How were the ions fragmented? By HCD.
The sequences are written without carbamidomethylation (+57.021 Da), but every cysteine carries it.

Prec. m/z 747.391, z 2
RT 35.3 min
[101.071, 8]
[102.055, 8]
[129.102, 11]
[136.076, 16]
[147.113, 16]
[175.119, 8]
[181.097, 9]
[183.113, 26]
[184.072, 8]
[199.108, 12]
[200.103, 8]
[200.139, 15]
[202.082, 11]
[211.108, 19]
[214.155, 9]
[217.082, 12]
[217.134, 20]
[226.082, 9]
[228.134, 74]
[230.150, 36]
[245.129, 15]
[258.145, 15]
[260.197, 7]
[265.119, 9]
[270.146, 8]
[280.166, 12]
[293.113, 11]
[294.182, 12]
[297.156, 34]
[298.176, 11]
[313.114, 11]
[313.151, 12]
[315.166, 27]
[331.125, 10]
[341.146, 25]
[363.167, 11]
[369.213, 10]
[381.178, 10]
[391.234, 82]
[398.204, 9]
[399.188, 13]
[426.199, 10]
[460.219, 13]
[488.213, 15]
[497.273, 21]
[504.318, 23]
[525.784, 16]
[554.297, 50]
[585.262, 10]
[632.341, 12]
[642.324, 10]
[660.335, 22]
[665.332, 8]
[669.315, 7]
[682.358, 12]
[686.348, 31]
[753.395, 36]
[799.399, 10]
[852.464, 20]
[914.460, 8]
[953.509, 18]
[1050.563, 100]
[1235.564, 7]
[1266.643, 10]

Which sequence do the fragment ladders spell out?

The precursor sits at m/z 747.391 with charge 2+, so the neutral mass is 1492.767 Da.

y series, C-terminal residue first, counted from water plus a proton (19.018):
y1 147.113: +128.095 = K
y2 294.182: +147.069 = F
y3 391.234: +97.052 = P
y4 554.297: +163.063 = Y
y5 682.358: +128.061 = Q
y6 753.395: +71.037 = A
y7 852.464: +99.069 = V
y8 953.509: +101.045 = T
y9 1050.563: +97.054 = P
y11 1266.643: +216.080 = possibly D + T, or E + S (order not shown)
MH+ minus the last y ion: 227.13 = possibly A + R, or L/I + N, or Q + V (order not shown)

We read the b series from the N-terminus, starting from a proton (1.007):
b2 228.134: +227.127 = possibly A + R, or L/I + N, or Q + V (order not shown)
b3 315.166: +87.032 = S

Joining the ladders at b 315.166 and y 1050.563: 129.05 = E

Together the steps give (227.127 Da)SEPTVAQYPFK, with each open stretch written as its mass.

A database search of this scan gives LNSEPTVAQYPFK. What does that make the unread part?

The gap of 227.127 is LN, calculated 227.127.
Calculated mass 1492.756 Da; observed 1492.767 Da.

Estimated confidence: 99%
Annotated peaks: 1050.563 (y9) | 391.234 (y3) | 228.134 (b2) | 554.297 (y4) | 753.395 (y6) | 297.156 (b3-H2O) | 315.166 (b3) | 660.335 (int(PTVAQY)) | 497.273 (int(PTVAQ)) | 217.134 (int(PF-CO)) | 852.464 (y7) | 211.108 (b2-NH3) | 953.509 (y8) | 147.113 (y1) | 136.076 (imm Y) | 525.784 (y9^2) | 245.129 (int(PF)) | 200.139 (a2) | 460.219 (int(AQYP)) | 294.182 (y2) | 199.108 (int(PT)) | 280.166 (int(PTV-H2O)) | 217.082 (int(SE)) | 682.358 (y5) | 129.102 (y1-H2O) | 363.167 (int(AQY)) | 202.082 (int(NS)) | 298.176 (int(PTV)) | 313.114 (int(NSE-H2O)) | 331.125 (int(NSE)) | 426.199 (b4-H2O) | 369.213 (int(PTVA)) | 1266.643 (y11) | 181.097 (int(PT-H2O)) | 200.103 (int(AQ)) | 101.071 (imm Q) | 184.072 (int(NS-H2O)) | 665.332 (y5-NH3) | 102.055 (imm E)